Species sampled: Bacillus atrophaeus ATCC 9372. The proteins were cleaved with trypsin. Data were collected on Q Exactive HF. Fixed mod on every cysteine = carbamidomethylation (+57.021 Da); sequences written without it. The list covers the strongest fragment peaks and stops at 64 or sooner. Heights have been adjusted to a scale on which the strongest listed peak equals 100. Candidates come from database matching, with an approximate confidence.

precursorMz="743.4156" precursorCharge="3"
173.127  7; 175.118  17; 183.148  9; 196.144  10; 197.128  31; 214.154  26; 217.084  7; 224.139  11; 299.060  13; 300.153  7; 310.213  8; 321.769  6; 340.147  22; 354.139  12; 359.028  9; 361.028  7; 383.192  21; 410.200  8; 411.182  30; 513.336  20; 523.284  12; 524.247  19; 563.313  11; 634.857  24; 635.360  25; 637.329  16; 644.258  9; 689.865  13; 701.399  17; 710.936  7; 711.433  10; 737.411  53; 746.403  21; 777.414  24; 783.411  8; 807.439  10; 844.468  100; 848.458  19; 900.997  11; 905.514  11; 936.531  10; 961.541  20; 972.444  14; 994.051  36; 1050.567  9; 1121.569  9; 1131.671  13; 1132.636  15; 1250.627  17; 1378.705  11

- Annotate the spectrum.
  175.118 y1 | 777.414 y7 | 905.514 y8 | 1121.569 y10 | 1250.627 y11 | 1378.705 y12 | 689.865 y12^2+ | 746.403 y13^2+ | 844.468 y15^2+ | 900.997 y16^2+ | 936.531 y17^2+ | 994.051 y18^2+ | 1050.567 y19^2+ | 737.411 b7 | 224.139 b2-H2O | 340.147 b3-NH3 | 410.200 b4-H2O | 411.182 b4-NH3 | 523.284 b5-H2O | 214.154 a2 | 197.128 internal PV | 300.153 internal IDA | 310.213 internal LPV

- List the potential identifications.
  QIDALPVIKETDKGFEVIGR
Posterior probability: 0.99

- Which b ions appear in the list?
  b7.

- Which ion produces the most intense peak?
  It is y15^2+ at m/z 844.468: the last 15 residues (PVIKETDKGFEVIGR), charge 2+.